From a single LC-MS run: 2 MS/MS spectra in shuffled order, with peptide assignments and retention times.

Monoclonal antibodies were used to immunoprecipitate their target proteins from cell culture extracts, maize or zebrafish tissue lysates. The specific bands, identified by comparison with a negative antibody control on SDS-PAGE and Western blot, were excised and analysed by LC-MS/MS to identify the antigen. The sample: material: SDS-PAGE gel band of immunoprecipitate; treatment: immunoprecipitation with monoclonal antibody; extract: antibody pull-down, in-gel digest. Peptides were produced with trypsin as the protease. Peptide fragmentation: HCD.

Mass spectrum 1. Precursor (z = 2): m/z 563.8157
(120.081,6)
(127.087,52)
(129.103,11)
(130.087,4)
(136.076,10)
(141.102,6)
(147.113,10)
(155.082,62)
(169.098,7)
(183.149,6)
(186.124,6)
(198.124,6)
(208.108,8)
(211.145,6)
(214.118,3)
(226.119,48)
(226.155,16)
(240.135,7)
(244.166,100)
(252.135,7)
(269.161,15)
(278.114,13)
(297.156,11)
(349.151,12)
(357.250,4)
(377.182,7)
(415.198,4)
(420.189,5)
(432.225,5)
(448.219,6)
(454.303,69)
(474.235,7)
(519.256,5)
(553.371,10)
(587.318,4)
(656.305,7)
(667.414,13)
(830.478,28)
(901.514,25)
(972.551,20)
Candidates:
1. GPAAYNVPLPK (99%)
Peak identities:
(120.081,6) unknown
(127.087,52) a2
(129.103,11) y1-H2O
(130.087,4) y1-NH3
(136.076,10) imm Y
(141.102,6) internal PA-CO
(147.113,10) y1
(155.082,62) b2
(169.098,7) internal PA
(183.149,6) internal PL-CO
(186.124,6) internal NV-CO
(198.124,6) a3
(208.108,8) b3-H2O
(211.145,6) internal PL
(214.118,3) internal NV
(226.119,48) b3
(226.155,16) y2-H2O
(240.135,7) internal PAA
(244.166,100) y2
(252.135,7) unknown
(269.161,15) a4
(278.114,13) internal YN
(297.156,11) b4
(349.151,12) internal AYN
(357.250,4) y3
(377.182,7) internal YNV
(415.198,4) unknown
(420.189,5) internal AAYN
(432.225,5) unknown
(448.219,6) internal AYNV
(454.303,69) y4
(474.235,7) internal YNVP
(519.256,5) unknown
(553.371,10) y5
(587.318,4) unknown
(656.305,7) b7-NH3
(667.414,13) y6
(830.478,28) y7
(901.514,25) y8
(972.551,20) y9
RT (min): 64.5

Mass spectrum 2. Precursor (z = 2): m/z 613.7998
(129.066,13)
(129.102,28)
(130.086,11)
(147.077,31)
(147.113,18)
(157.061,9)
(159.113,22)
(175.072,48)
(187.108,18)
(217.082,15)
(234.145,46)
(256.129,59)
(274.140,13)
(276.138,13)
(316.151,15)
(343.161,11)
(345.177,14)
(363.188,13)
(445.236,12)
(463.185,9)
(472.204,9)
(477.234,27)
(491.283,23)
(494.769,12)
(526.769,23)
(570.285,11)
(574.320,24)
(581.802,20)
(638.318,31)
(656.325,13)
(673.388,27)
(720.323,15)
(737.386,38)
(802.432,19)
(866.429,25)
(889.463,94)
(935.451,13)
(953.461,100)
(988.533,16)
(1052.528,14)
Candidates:
1. SSVSEVM(+15.99)KESK (99%)
Peak identities:
(129.066,13) unknown
(129.102,28) y1-H2O
(130.086,11) y1-NH3
(147.077,31) a2
(147.113,18) y1
(157.061,9) b2-H2O
(159.113,22) internal SV-CO
(175.072,48) b2
(187.108,18) internal SV
(217.082,15) internal SE
(234.145,46) y2
(256.129,59) b3-H2O
(274.140,13) b3
(276.138,13) internal M(+15.99)K
(316.151,15) internal VSE
(343.161,11) b4-H2O
(345.177,14) y3-H2O
(363.188,13) y3
(445.236,12) y8-CH4SO++
(463.185,9) internal SEVM(+15.99)
(472.204,9) b5-H2O
(477.234,27) y8++
(491.283,23) y4
(494.769,12) y9-CH4SO++
(526.769,23) y9++
(570.285,11) y10++
(574.320,24) y5-CH4SO
(581.802,20) parent-CH4SO++
(638.318,31) y5
(656.325,13) unknown
(673.388,27) y6-CH4SO
(720.323,15) unknown
(737.386,38) y6
(802.432,19) y7-CH4SO
(866.429,25) y7
(889.463,94) y8-CH4SO
(935.451,13) y8-H2O
(953.461,100) y8
(988.533,16) y9-CH4SO
(1052.528,14) y9
RT (min): 22.7